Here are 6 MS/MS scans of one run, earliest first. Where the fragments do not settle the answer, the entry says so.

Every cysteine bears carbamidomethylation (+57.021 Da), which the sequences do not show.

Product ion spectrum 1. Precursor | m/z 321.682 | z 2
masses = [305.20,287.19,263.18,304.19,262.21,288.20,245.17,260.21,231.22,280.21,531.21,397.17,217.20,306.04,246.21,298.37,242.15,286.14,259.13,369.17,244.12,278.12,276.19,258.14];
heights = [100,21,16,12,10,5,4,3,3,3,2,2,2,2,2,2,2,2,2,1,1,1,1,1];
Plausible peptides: unidentified

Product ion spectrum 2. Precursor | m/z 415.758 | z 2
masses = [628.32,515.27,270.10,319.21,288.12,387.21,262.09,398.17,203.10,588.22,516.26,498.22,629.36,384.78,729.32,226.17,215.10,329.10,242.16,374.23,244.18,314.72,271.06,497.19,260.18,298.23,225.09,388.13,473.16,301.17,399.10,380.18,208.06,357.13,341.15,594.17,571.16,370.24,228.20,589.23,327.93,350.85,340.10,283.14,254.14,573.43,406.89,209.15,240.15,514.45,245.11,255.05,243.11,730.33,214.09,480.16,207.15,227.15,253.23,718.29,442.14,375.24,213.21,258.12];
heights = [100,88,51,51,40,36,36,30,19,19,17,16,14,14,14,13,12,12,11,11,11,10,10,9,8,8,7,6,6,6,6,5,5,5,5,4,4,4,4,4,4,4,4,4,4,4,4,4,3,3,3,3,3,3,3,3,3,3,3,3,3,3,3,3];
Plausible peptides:
1. TTIQVLR (confidence 85%)
2. other (confidence 15%)
Chemical formula: C36H67N11O11 | Calculated monoisotopic mass: 829.5022 Da | Backbone bonds with an ion: 4 of 6 | Species: Bacillus subtilis | Order not fixed by the main ion series: V5-R7
Peak identities: [(628.32, "y5"), (515.27, "y4"), (270.10, "y2-H2O"), (288.12, "y2 or a3"), (387.21, "y3"), (203.10, "b2"), (516.26, "y4 13C"), (498.22, "y4-NH3"), (629.36, "y5 13C"), (729.32, "y6"), (314.72, "y5^2+"), (388.13, "y3 13C"), (730.33, "y6 13C")]

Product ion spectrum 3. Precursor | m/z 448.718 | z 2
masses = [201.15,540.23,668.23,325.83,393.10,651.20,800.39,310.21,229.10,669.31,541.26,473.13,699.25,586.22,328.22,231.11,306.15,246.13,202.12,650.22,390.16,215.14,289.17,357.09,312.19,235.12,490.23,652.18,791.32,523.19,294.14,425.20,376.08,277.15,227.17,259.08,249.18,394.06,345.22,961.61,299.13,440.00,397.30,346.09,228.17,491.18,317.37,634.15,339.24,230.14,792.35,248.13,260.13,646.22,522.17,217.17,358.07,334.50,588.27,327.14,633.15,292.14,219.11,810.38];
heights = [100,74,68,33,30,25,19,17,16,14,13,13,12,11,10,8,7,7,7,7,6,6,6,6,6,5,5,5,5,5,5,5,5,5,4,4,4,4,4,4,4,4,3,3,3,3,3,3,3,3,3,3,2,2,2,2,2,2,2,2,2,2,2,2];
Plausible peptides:
1. DLQFSMR (confidence 75%)
2. other (confidence 25%)
Peak identities: [(201.15, "a2"), (540.23, "y4"), (668.23, "y5"), (325.83, "y5-H2O^2+"), (393.10, "y3"), (651.20, "y5-NH3"), (229.10, "b2"), (669.31, "y5 13C"), (541.26, "y4 13C"), (306.15, "y2"), (650.22, "y5-H2O"), (289.17, "y2-NH3"), (357.09, "b3"), (652.18, "y5-NH3 13C"), (523.19, "y4-NH3"), (376.08, "y3-NH3"), (394.06, "y3 13C"), (522.17, "y4-H2O")]

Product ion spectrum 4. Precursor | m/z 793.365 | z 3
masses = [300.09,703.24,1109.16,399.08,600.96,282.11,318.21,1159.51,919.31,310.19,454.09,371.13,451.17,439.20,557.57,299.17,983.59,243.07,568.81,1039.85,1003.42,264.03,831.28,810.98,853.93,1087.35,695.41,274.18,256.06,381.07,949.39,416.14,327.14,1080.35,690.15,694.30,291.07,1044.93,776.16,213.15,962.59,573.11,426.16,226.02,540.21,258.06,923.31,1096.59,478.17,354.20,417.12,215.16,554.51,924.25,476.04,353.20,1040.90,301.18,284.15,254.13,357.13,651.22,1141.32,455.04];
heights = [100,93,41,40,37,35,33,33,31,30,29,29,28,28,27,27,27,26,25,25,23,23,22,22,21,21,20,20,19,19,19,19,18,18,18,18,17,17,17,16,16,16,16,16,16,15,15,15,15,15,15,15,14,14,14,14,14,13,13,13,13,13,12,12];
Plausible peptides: none found

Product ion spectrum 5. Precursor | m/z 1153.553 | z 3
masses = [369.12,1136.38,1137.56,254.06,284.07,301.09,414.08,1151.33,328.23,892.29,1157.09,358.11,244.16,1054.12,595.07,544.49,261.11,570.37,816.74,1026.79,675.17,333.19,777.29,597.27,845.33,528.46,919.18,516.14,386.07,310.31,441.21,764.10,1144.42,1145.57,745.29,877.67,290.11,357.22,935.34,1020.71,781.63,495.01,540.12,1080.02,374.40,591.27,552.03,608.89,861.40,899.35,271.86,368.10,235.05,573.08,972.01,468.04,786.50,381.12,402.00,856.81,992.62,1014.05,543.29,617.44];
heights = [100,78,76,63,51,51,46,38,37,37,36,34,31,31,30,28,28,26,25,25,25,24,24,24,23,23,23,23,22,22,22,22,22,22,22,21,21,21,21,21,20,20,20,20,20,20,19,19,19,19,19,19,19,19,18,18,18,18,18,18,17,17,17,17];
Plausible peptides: unknown

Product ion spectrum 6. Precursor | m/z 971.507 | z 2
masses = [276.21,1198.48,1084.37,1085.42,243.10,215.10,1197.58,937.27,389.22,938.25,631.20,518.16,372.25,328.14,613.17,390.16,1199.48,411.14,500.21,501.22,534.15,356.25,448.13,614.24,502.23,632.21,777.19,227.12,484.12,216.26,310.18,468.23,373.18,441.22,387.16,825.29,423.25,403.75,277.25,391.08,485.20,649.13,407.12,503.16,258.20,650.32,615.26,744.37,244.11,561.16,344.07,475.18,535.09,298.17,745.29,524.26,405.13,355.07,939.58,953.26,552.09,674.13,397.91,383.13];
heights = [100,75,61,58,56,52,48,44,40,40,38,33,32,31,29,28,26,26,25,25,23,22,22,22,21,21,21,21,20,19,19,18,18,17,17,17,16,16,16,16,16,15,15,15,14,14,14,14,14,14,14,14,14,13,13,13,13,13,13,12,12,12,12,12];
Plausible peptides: unassigned

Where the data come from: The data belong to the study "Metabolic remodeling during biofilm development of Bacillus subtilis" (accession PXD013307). Sample organism: Bacillus subtilis subsp. subtilis NCIB 3610 = ATCC 6051 = DSM 10. The sample: strain: NCIB 3610; material: pellicle biofilm cells; time: 32 h. Digestion of the proteins employed trypsin. Spectra were acquired by HCD fragmentation. Fragments were measured at unit resolution, so match them within 0.5 m/z.